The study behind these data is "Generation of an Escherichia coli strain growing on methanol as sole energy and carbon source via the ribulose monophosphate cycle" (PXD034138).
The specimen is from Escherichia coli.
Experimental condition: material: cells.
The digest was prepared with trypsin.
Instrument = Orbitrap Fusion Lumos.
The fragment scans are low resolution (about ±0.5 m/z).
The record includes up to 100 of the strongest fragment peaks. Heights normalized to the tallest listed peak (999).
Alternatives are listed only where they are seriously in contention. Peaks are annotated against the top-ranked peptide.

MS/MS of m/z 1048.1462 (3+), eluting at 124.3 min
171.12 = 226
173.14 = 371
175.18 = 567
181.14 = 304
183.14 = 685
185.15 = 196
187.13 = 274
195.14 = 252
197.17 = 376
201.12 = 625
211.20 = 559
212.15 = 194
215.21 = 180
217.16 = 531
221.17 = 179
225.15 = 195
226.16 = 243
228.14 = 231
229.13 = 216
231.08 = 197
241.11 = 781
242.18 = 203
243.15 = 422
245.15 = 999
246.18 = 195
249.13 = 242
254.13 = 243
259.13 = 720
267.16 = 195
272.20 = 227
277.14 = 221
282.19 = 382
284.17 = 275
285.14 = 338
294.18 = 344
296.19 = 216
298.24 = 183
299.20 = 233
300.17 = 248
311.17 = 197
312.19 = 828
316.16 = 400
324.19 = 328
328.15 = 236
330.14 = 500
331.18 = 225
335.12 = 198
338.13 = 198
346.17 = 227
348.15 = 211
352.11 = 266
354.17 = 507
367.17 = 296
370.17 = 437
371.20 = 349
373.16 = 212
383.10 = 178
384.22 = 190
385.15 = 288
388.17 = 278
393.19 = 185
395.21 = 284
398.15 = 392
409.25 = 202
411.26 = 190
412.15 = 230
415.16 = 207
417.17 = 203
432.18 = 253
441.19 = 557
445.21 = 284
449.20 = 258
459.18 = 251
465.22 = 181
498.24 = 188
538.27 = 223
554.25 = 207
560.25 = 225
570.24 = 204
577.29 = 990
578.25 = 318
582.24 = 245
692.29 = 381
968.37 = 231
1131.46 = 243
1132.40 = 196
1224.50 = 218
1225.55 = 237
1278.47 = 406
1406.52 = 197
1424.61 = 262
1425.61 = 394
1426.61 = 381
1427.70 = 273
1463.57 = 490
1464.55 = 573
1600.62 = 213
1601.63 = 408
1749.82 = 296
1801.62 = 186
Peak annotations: 175.18 = y1; 335.12 = y2; 449.20 = y3; 225.15 = y3++; 577.29 = y4; 692.29 = y5; 411.26 = y6++; 968.37 = y7; 1131.46 = y8; 1278.47 = y9; 1406.52 = y10; 1463.57 = y11; 1600.62 = y12; 201.12 = b2; 330.14 = b3; 459.18 = b4; 432.18 = y3-NH3; 441.19 = b4-H2O; 570.24 = b5-H2O; 173.14 = a2; 560.25 = y4-NH3 or a5; 578.25 = y4 isotope; 1132.40 = y8 isotope
Candidate sequences: {"EAEEELGIAGVPFAEHGQFYFEDKNC(cam)R": "near certain, 99%"}
Modified residues: carbamidomethylation on C26 | Chemical formula: C139H200N36O46S | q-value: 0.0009 | Source protein: Uncharacterized Nudix hydrolase YfcD (yfcD, P65558) | Position in protein: 88-114 | Observed mass: 3141.417 Da | Stretches of unproven order: E1-A2, E5-E15